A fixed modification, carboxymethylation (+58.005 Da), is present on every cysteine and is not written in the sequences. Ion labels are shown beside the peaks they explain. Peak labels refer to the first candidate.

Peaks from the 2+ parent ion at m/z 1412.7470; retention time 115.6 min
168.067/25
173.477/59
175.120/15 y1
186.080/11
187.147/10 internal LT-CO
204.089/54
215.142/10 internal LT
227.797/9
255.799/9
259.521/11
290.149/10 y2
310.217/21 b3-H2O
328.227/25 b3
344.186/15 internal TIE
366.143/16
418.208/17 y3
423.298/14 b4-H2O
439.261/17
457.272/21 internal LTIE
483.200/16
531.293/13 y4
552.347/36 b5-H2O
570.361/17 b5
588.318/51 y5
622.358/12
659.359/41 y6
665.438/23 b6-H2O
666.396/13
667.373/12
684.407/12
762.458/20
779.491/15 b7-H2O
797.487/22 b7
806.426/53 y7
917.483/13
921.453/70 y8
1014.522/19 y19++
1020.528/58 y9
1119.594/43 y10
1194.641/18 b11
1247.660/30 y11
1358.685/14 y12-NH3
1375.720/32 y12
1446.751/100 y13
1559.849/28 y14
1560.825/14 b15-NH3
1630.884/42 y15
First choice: LLTIELNPDNAAIAQQVVDFAGLQDR [0.98]
Modifications: none
Molecular formula: C124H202N34O41
Calculated monoisotopic mass: 2823.4767 Da
Mass error: +1.0 ppm
Intensity explained: 74%
Bond coverage: 18 of 25
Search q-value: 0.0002
Precursor neutral mass: 2823.479 Da

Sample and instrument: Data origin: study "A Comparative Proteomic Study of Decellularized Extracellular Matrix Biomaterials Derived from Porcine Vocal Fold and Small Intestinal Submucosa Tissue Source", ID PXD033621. Source species: Sus scrofa. Conditions of this sample: material: small intestinal submucosa; treatment: decellularized (commercial). The proteins had been digested by trypsin. Data were collected on Orbitrap Fusion.